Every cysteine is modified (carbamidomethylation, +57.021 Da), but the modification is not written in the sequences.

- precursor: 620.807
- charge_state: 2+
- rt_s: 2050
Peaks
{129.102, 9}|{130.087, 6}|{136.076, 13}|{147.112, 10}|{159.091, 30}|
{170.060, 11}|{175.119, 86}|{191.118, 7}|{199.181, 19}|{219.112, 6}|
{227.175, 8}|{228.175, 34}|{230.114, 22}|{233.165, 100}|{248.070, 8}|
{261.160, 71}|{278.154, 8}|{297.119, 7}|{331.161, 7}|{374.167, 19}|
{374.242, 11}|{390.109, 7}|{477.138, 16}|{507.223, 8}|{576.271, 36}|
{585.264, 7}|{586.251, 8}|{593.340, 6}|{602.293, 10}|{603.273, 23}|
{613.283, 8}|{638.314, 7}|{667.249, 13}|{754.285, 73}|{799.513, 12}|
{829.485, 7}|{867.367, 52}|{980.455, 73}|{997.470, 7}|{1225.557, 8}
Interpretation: FIIISCNDMK [0.99]
Modified residues: only the fixed ones; Molecular formula: C54H89N13O16S2; Monoisotopic mass: 1239.5992 Da; Intensity explained: 56%; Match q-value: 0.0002; Protein match: Inactive ribonuclease-like protein 10 (RNASE10, Q70IB3); Residues: 200-209; Species: Equus caballus; Order not shown by the fragments: F1-I2, N7-D8
Peaks accounted for: 233.165 a2, 754.285 y6, 980.455 y8, 261.160 b2, 867.367 y7, 199.181 internal II-CO, 477.138 internal SCND, 667.249 y5, 374.242 b3, 147.112 y1, 129.102 y1-H2O, 227.175 internal II, 278.154 y2, 248.070 internal SC, 507.223 y4, 390.109 internal CND, 130.087 y1-NH3

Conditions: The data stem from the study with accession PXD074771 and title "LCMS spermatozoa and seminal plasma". Derived from Equus caballus. Ejaculates separated into seminal plasma and sperm pellet; proteins digested and analysed by Vanquish nanoLC with Orbitrap Exploris 240 in DDA mode; Sequest HT search against horse UniProt proteome, 1% FDR. The sample: material: seminal plasma. The protein sample was treated with trypsin for digestion. Fragmentation mode: HCD.